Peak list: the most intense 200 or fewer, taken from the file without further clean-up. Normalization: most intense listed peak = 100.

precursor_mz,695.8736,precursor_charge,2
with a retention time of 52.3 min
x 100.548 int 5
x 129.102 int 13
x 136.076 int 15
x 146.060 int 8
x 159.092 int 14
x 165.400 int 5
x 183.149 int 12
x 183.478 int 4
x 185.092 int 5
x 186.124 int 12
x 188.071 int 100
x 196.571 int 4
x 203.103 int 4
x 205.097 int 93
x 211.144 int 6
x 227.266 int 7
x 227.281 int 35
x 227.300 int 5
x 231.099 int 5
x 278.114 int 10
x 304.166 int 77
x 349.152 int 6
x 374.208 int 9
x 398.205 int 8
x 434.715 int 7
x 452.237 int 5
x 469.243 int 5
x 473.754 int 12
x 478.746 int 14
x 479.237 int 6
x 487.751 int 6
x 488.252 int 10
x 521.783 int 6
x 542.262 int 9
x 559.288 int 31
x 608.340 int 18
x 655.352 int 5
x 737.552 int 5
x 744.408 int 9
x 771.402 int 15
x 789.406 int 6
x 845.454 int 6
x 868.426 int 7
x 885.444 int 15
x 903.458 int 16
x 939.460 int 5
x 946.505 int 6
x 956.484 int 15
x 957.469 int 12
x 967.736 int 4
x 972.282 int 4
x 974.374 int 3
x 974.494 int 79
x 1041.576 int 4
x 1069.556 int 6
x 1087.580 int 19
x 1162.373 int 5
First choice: ETGKPIYNAIVW [0.99]
Bonds covered: 5 of 11 | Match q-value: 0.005 | Stretches of unproven order: E1-T2, G3-N8
Identified fragments: immonium Y = 136.076, immonium W = 159.092, int. PI-CO = 183.149, int. GK = 186.124, a(2) = 203.103, y(1) = 205.097, int. PI = 211.144, b(2) = 231.099, int. YN = 278.114, y(2) = 304.166, int. YNA = 349.152, int. PIY = 374.208, b(4)-H2O = 398.205, b(8)++ = 452.237, b(9)-H2O++ = 478.746, b(9)-NH3++ = 479.237, b(9)++ = 487.751, int. PIYN = 488.252, int. PIYNA = 559.288, b(6)-H2O = 608.340, b(7)-H2O = 771.402, b(8)-H2O = 885.444, b(8) = 903.458, a(9) = 946.505, b(9)-H2O = 956.484, b(9)-NH3 = 957.469, b(9) = 974.494, b(10) = 1087.580

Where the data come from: The enzyme used for digestion was trypsin. MS2 fragmentation method: HCD.